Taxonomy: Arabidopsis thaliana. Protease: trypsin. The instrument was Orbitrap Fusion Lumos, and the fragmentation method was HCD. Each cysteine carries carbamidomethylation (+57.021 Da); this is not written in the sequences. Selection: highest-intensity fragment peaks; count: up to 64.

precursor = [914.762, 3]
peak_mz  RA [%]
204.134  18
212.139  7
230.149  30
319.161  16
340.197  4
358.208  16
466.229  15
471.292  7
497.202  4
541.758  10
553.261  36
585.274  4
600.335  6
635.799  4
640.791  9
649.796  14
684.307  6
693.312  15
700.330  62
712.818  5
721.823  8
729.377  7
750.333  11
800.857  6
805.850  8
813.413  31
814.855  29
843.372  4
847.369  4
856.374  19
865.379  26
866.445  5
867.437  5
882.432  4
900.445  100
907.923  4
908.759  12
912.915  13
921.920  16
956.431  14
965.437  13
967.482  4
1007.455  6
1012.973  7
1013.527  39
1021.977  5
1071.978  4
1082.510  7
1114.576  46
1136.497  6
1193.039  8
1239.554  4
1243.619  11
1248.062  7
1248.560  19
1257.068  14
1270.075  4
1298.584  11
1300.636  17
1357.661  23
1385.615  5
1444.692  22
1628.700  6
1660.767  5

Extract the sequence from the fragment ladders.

The precursor at m/z 914.762 with charge 3+ has a neutral mass of 2741.264 Da.

Starting from water plus a proton (19.018), the y series reads from the C-terminus:
y2 204.134: +185.116 = tentatively G + K, order unknown
y3 319.161: +115.027 = D
y4 466.229: +147.068 = F
y5 553.261: +87.032 = S
y6 700.330: +147.069 = F
y7 813.413: +113.083 = L/I
y8 900.445: +87.032 = S
y9 1013.527: +113.082 = L/I
y10 1114.576: +101.049 = T
y11 1243.619: +129.043 = E
y12 1300.636: +57.017 = G
y13 1357.661: +57.025 = G
y14 1444.692: +87.031 = S
y16 1660.767: +216.075 = tentatively D + T, or E + S, order unknown
Final y -> MH+: 1081.50 = a gap, not read here

b ions, from the N-terminus, starting at a proton (1.007):
b2 230.149: +229.142 = tentatively K + T, order unknown
b3 358.208: +128.059 = Q
b4 471.292: +113.084 = L/I
b5 600.335: +129.043 = E
b6 729.377: +129.042 = E
b8 967.482: +238.105 = tentatively H + T, order unknown
b9 1082.510: +115.028 = D
b11 1298.584: +216.074 = tentatively D + T, or E + S, order unknown
b12 1385.615: +87.031 = S
b? 1628.700: +243.085 = tentatively D + Q, or E + N, or G + W, order unknown

That gives [229.142]QLEE[238.105]D[216.074]SGGETLSLFSFD[185.116]; these steps do not settle the rest. L = Leu or Ile.

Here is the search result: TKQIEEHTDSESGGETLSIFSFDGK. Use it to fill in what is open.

TK accounts for the 229.142 gap (calc. 229.143).
HT accounts for the 238.105 gap (calc. 238.107).
SE accounts for the 216.074 gap (calc. 216.075).
GK accounts for the 185.116 gap (calc. 185.116).
Its calculated mass is 2741.267 Da, and the precursor gives 2741.264.

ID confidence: 0.99
Peak assignments: y2 (204.13), y3 (319.16), y4 (466.23), y5 (553.26), y6 (700.33), y7 (813.41), y8 (900.45), y9 (1013.53), y10 (1114.58), y11 (1243.62), y12 (1300.64), y13 (1357.66), y14 (1444.69), y16 (1660.77), y19^2 (1007.46), y20^2 (1071.98), y21^2 (1136.50), y22^2 (1193.04), y23^2 (1257.07), b2 (230.15), b3 (358.21), b4 (471.29), b5 (600.34), b6 (729.38), b8 (967.48), b9 (1082.51), b9^2 (541.76), b10^2 (585.27), b11 (1298.58), b11^2 (649.80), b12 (1385.62), b12^2 (693.31), b13^2 (721.82), b14^2 (750.33), b15 (1628.70), b15^2 (814.86), b16^2 (865.38), b17^2 (921.92), b18^2 (965.44), b19^2 (1021.98), b23^2 (1270.08), y8-18 (882.43), y23-18^2 (1248.06), y23-17^2 (1248.56), b2-18 (212.14), b3-18 (340.20), b11-18^2 (640.79), b12-18^2 (684.31), b13-18^2 (712.82), b15-18^2 (805.85), b16-18^2 (856.37), b17-18^2 (912.92), b18-18^2 (956.43), b19-18^2 (1012.97), prec-18^3 (908.76), int(FSFD) (497.20)